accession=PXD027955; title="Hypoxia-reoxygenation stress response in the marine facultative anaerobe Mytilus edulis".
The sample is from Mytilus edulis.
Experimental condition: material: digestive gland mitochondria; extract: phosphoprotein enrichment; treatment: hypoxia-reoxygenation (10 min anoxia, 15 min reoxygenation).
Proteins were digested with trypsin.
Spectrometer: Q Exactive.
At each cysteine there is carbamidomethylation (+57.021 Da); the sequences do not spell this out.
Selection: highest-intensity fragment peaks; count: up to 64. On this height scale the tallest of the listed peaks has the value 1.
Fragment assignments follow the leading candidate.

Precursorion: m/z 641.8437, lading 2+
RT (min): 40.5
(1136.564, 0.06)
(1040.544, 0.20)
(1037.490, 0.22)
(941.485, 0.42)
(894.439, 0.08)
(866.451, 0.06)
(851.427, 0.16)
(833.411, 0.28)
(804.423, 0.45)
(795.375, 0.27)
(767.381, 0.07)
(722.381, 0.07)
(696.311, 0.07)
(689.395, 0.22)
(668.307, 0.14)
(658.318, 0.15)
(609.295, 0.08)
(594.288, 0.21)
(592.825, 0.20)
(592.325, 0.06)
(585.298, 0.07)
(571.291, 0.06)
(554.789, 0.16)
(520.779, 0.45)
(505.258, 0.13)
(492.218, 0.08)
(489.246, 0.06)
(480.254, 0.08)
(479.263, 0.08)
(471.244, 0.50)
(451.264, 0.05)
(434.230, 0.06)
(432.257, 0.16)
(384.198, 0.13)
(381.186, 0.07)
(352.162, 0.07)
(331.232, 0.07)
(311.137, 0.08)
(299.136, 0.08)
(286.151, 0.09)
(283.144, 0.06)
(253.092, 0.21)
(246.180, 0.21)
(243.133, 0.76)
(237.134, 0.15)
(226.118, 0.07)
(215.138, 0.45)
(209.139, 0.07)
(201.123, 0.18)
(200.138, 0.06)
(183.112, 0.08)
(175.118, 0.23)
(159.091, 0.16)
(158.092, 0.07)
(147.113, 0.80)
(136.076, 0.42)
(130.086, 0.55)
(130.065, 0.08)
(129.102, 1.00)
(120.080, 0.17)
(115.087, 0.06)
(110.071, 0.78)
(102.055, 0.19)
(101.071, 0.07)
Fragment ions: 102.06 [imm(E)]; 110.07 [imm(H)]; 129.10 [y1-H2O]; 130.09 [y1-NH3]; 147.11 [y1]; 159.09 [imm(W)]; 209.14 [internal VH-CO]; 215.14 [a2]; 237.13 [internal VH]; 243.13 [b2]; 246.18 [y2]; 253.09 [internal HD]; 352.16 [internal VHD]; 381.19 [internal HDK]; 432.26 [y3]; 451.26 [a4]; 471.24 [y7²⁺]; 479.26 [b4]; 480.25 [internal VHDK]; 520.78 [y8²⁺]; 585.30 [y9²⁺]; 594.29 [b5]; 689.40 [y5]; 722.38 [b6]; 804.42 [y6]; 833.41 [b7-H2O]; 851.43 [b7]; 941.49 [y7]; 1037.49 [b8]; 1040.54 [y8]; 1136.56 [b9]
Ranking:
1) LEVHDKEWVK (99%)
Modified residues: none
Molecular formula: C59H91N15O17
Theoretical neutral mass: 1281.6717 Da
Error: +0.9 ppm
Intensity explained: 71%
Bond coverage: 9 of 9
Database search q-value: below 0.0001
Protein: AFG3 (MEDL_41288, A0A8S3TA38)
Location: 1434-1443
Stretches of unproven order: none